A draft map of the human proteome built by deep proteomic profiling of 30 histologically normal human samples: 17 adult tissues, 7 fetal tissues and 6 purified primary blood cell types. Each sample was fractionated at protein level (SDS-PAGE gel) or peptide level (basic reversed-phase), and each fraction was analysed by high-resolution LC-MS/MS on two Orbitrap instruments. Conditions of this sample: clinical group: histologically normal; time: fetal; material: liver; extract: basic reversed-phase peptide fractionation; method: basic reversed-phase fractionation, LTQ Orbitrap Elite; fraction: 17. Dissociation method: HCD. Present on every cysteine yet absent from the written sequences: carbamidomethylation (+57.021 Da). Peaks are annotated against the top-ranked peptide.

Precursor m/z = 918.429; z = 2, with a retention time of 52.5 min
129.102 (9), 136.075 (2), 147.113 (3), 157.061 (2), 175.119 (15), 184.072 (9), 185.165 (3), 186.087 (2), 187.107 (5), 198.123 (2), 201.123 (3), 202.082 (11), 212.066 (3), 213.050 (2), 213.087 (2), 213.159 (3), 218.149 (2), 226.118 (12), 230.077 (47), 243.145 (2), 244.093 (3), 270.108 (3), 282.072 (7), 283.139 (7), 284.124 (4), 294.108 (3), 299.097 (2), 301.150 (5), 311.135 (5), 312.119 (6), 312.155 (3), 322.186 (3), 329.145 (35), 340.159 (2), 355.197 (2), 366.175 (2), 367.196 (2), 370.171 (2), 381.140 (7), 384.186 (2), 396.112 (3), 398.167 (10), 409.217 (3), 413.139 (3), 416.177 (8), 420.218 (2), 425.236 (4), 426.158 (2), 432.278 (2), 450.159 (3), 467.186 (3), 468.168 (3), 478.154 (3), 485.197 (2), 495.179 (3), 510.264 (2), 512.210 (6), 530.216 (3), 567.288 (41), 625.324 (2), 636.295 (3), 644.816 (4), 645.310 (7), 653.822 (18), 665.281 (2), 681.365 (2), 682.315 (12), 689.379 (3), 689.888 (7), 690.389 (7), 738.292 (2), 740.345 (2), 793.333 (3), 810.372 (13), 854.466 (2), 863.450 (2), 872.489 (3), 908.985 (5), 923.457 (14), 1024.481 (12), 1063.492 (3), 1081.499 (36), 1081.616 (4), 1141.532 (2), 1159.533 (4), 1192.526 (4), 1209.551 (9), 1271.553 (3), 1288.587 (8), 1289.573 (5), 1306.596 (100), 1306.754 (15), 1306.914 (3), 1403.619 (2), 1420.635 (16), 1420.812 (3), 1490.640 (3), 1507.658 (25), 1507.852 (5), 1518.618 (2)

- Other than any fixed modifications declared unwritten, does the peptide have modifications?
  The answer is no.

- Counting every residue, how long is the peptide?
  Residue count: 17.

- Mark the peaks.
  * 202.082 = a2
* 212.066 = b2-H2O
* 213.050 = b2-NH3
* 230.077 = b2
* 283.139 = internal-PQG
* 301.150 = a3
* 311.135 = b3-H2O
* 312.119 = b3-NH3
* 322.186 = y2
* 329.145 = b3
* 340.159 = internal-NPQ
* 384.186 = internal-PQGT
* 398.167 = b4-H2O
* 409.217 = y3
* 416.177 = b4
* 510.264 = y4
* 512.210 = b5-H2O
* 530.216 = b5
* 567.288 = y5
* 644.816 = y12-H2O++
* 645.310 = y12-NH3++
* 653.822 = y12++
* 682.315 = y6
* 810.372 = y7
* 923.457 = y8

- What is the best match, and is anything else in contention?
  NDVSNPQGTLQDGTSRF
ID confidence: almost certain

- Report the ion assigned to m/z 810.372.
  The ion observed at m/z 810.372 is y7. It represents the last 7 residues (QDGTSRF), charge 1+.

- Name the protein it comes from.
  Alcohol dehydrogenase 1A (ADH1A, P07327), residues 115 to 131.